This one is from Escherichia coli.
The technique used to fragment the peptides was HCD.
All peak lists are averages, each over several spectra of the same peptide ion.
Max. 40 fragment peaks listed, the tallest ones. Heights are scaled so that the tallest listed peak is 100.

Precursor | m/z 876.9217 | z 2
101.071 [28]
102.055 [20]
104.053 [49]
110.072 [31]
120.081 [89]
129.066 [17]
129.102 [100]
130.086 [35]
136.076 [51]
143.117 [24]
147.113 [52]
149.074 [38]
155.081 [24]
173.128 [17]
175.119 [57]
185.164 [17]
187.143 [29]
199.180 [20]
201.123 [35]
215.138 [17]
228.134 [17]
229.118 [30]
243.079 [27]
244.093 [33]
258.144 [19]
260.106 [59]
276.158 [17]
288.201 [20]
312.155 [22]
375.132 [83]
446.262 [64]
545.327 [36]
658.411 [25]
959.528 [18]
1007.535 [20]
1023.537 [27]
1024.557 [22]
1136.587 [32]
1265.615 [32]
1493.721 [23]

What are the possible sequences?
MQDLEEEGYLVGLEK
Match probability: 99%

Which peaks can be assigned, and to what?
imm. Q = 101.071, imm. E = 102.055, imm. M = 104.053, y1-H2O+ = 129.102, y1-NH3+ = 130.086, imm. Y = 136.076, y1+ = 147.113, internal-DL-CO = 201.123, internal-DL = 229.118, b2-NH3+ = 243.079, internal-QD = 244.093, y2-H2O+ = 258.144, b2+ = 260.106, y2+ = 276.158, b3+ = 375.132, y4+ = 446.262, y5+ = 545.327, y6+ = 658.411, y9+ = 1007.535, y10+ = 1136.587, y11+ = 1265.615, y13+ = 1493.721

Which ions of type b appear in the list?
b2 and b3.

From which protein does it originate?
Probable protein adenylyltransferase Fic (fic, P20605), residues 103 to 117.

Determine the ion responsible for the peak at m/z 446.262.
The signal at m/z 446.262 corresponds to y4+, namely the last 4 residues (GLEK), charge 1+.

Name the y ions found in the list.
y1, y2, y4, y5, y6, y9, y10, y11 and y13.